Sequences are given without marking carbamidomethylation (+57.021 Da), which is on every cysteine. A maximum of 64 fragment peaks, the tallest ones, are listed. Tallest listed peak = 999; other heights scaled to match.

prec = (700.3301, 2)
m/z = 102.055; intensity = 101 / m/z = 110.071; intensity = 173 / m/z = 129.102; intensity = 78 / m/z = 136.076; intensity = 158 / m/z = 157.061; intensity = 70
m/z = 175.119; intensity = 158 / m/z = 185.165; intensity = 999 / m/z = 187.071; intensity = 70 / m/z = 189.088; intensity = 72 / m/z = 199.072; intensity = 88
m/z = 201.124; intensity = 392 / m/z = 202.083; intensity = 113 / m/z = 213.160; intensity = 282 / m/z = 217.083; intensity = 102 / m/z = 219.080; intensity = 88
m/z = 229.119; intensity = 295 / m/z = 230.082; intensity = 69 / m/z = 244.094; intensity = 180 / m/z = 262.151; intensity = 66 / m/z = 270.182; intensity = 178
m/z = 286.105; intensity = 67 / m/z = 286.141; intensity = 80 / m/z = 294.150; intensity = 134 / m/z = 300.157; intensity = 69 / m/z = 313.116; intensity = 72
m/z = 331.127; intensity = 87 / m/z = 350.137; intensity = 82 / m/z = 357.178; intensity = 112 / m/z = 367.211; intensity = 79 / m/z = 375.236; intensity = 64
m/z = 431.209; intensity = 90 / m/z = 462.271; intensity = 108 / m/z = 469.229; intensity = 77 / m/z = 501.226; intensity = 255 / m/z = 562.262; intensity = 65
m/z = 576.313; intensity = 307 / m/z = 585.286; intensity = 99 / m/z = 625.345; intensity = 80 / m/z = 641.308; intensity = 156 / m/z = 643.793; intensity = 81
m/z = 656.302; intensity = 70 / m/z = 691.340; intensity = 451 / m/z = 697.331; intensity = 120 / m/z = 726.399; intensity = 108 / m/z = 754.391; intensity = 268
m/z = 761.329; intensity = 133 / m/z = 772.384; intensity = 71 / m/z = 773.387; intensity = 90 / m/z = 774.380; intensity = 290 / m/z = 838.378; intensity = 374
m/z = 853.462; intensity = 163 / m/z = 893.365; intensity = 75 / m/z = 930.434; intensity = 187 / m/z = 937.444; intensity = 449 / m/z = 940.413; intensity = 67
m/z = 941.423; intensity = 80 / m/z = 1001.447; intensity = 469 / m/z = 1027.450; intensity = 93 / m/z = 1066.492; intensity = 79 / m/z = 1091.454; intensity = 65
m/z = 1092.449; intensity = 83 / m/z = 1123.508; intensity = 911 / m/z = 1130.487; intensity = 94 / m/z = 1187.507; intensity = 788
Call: LVGEYM(+15.99)DNSSIR
Conf.: very high, 99%
Chemical formula: C58H94N16O22S
Calculated mass: 1398.6449 Da
Error: +0.5 ppm
Explained intensity: 65%
Bond coverage: 10 of 11
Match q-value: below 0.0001
Observed mass: 1398.646 Da
Order taken from the database: S10-I11
Annotated peaks: E immonium at 102.06 | Y immonium at 136.08 | y1 at 175.12 | a2 at 185.17 | int GE at 187.07 | int SI at 201.12 | int NS at 202.08 | b2 at 213.16 | b3 at 270.18 | int VGE at 286.14 | int GEY at 350.14 | y3 at 375.24 | y4 at 462.27 | y8-CH4SO++ at 469.23 | y8++ at 501.23 | y5 at 576.31 | y11++ at 643.79 | y6 at 691.34 | y7-CH4SO at 774.38 | y7 at 838.38 | y8-CH4SO at 937.44 | y8 at 1001.45 | y9-CH4SO at 1066.49 | y10-CH4SO at 1123.51 | y9 at 1130.49 | y10 at 1187.51
Apparently also in the isolation window: VEAFHGLVM(+15.99)ASSESNESNESNEHM(+15.99)K, 4+, precursor 699.55. Ions: b2 at 229.12 | y2 at 294.15 | b3 at 300.16 | y3 at 431.21 | b6 at 641.31 | b7 at 754.39 | y6 at 761.33 | b8 at 853.46 | y9 at 1091.45

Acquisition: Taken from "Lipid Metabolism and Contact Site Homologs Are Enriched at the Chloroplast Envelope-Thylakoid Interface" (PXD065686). In terms of species, the sample is from Lathyrus oleraceus. Sample details: material: chloroplast membrane fraction; extract: sucrose gradient membrane fraction, in-gel tryptic digest. Protease: trypsin. Mass spectrometer used: Orbitrap Eclipse.